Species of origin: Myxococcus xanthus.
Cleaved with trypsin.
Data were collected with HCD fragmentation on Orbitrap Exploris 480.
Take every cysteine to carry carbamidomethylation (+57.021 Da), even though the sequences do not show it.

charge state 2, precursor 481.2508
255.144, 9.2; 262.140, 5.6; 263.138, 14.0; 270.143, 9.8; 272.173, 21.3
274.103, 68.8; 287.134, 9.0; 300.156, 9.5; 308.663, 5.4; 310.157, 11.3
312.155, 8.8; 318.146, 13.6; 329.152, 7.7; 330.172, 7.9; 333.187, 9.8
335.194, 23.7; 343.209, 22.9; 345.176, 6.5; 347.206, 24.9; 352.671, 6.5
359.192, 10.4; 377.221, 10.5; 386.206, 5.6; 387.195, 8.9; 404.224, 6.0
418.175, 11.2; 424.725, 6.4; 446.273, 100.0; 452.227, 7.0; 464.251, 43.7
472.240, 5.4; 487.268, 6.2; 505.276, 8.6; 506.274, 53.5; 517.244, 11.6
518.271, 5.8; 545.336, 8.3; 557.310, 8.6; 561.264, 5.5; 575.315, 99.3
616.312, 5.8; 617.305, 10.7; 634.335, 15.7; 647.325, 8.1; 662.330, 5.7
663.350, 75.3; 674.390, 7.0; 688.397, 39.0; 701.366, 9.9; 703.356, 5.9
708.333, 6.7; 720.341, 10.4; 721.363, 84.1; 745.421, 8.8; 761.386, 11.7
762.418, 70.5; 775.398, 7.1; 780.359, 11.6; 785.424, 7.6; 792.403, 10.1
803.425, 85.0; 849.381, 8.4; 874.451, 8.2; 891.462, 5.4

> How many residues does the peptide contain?
Number of residues: 9.

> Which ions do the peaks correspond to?
| m/z | ion |
|---|---|
| 274.103 | b3 |
| 330.172 | y3-NH3 |
| 347.206 | y3 |
| 446.273 | y4 |
| 472.240 | p-H2O++ |
| 557.310 | y5-H2O |
| 575.315 | y5 |
| 688.397 | y6 |
| 785.424 | y7-H2O |
| 803.425 | y7 |
| 874.451 | y8 |

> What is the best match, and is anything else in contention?
SADLEVTAR
Confidence: 99%
Likely also present: AEVSAQMVK (2+, m/z 481.75): b3 300.156, y3 377.221, y4 505.276, y6 663.350, y7 762.418, y8 891.462